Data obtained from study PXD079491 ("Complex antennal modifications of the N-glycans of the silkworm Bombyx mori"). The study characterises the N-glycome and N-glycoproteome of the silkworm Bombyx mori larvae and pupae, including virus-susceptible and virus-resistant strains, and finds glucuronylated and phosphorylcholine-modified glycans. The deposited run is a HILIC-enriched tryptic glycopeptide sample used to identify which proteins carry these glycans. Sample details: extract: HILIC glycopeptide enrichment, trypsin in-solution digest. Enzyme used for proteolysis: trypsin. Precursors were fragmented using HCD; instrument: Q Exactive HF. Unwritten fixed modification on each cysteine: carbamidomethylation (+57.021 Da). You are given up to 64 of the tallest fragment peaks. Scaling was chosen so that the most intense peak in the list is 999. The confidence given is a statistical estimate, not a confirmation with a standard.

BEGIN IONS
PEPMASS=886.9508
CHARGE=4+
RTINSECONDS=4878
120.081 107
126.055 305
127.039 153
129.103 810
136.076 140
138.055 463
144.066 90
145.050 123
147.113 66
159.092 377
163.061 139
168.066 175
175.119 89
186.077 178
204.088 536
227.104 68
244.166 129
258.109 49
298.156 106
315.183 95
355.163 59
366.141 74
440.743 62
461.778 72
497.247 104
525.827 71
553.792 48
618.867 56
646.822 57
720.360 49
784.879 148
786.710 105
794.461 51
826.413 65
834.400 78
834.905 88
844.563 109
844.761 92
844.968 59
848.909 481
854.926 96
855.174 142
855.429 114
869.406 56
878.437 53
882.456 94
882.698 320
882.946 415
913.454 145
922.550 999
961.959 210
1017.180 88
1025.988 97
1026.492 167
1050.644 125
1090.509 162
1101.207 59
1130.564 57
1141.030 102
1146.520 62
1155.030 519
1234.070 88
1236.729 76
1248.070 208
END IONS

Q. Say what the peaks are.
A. y1 = 147.11, y2 = 244.17, y8 = 922.55, y8(2+) = 461.78, y9 = 1050.64, y9(2+) = 525.83, y10 = 1236.73, y10(2+) = 618.87, b4 = 497.25, b7(2+) = 440.74, b9(2+) = 553.79, b11(2+) = 646.82, b12(2+) = 720.36, b13(2+) = 784.88, b14(2+) = 848.91, b16(2+) = 961.96, b17(2+) = 1025.99, b18(2+) = 1090.51, b19(2+) = 1155.03, b20(2+) = 1248.07, b27(3+) = 1101.21, y1-H2O = 129.10, b19-NH3(2+) = 1146.52, p-NH3(4+) = 882.70, PE internal = 227.10, EQ internal = 258.11, WK internal = 315.18, EQP internal = 355.16, F immonium = 120.08, W immonium = 159.09, p-NH3(4+) M+1 = 882.95, b17(2+) M+1 = 1026.49

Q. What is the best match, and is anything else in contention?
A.
#1 RPQDNLRPEGEFEQPEQEEWKPAERPKPK | 99%

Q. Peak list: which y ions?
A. y1, y2, y8, y9 and y10.

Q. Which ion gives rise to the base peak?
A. Peak at m/z 922.550, assigned y8: the last 8 residues (PAERPKPK), charge 1+.